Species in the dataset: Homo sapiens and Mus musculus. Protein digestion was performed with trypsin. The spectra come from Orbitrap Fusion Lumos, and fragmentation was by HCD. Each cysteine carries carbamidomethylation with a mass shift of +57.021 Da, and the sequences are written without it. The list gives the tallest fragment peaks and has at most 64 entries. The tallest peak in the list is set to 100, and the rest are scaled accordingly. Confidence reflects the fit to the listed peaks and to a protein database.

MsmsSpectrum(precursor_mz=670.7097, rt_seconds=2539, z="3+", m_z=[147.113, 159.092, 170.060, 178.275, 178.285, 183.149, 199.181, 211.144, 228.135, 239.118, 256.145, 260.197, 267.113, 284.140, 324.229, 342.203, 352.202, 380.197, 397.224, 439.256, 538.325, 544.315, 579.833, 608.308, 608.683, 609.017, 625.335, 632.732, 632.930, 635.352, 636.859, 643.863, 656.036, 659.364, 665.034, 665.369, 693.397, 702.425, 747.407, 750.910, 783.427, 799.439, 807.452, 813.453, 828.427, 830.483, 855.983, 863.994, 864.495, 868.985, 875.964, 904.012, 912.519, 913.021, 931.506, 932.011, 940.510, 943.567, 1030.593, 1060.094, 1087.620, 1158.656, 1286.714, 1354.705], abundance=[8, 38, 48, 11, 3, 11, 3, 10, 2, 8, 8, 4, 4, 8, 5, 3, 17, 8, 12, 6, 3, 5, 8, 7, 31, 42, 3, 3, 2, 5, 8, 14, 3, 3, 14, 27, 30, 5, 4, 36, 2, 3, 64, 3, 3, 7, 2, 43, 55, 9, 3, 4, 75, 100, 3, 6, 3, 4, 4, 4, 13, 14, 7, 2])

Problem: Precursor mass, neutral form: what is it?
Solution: Result 2009.107 Da; calc: (m/z − 1.00728) × 3.

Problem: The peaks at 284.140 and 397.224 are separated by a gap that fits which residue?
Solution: Peak-to-peak difference 113.084; matches leucine or isoleucine (L/I), residue mass 113.084.

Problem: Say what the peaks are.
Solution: 147.11 [y1+ +K], 260.20 [y2+ +L], 702.43 [y6+], 830.48 [y7+ +Q], 943.57 [y8+ +L], 1030.59 [y9+ +S], 1087.62 [y10+ +G], 544.32 [y10++], 1158.66 [y11+ +A], 579.83 [y11++], 1286.71 [y12+ +Q], 643.86 [y12++], 693.40 [y13++ +V], 750.91 [y14++ +D], 807.45 [y15++ +L], 863.99 [y16++ +L], 912.52 [y17++ +P], 608.68 [y17+++], 284.14 [b2+ +WP], 397.22 [b3+ +L], 625.34 [b5+ +LD], 875.96 [b16++], 813.45 [y7-NH3+], 635.35 [y12-NH3++], 904.01 [y17-NH3++], 256.15 [a2+], 665.03 [prec-NH3+++], 183.15 [internal PL-CO], 211.14 [internal PL], 228.14 [internal VQ], 324.23 [internal PLL], 342.20 [internal LLD], 439.26 [internal PLLD], 538.33 [internal PLLDV], 159.09 [W immonium], 609.02 [y17+++ M+1], 665.37 [prec-NH3+++ M+1], 864.50 [y16++ M+1], 913.02 [y17++ M+1]

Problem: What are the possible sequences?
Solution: WPLLDVQAGSLQSRQALK - very strong, 99%